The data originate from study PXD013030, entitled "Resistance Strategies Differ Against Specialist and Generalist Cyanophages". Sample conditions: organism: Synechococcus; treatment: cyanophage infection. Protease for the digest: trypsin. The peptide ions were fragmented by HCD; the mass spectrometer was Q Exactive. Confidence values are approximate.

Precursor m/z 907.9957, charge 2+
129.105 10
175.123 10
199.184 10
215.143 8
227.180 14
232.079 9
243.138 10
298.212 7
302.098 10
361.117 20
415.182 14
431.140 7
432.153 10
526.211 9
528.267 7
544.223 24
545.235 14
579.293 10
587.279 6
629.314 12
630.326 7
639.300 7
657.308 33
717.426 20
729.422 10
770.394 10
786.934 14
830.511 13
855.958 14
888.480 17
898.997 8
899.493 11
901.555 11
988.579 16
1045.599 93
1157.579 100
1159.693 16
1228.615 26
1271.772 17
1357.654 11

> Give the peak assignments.
y12 1045.599; b6 657.308; b5 544.223; y8 717.426; y14 1271.772; y11 988.579; b4 415.182; y17^2 786.934; y9 830.511; a6 629.314; y10 901.555; prec-17^2 899.493; b7 770.394; b2 243.138; int(EDG) 302.098; y16^2 729.422; b5-18 526.211; prec-18^2 898.997; a2 215.143; int(EDGE) 431.140; b6-18 639.300

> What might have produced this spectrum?
IEDGELIGSALGSAGGLKK
How sure: 0.99
Alternative assignments: none close

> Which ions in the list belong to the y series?
y8, y9, y10, y11, y12, y14, y16 and y17.

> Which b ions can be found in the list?
b2, b4, b5, b6 and b7.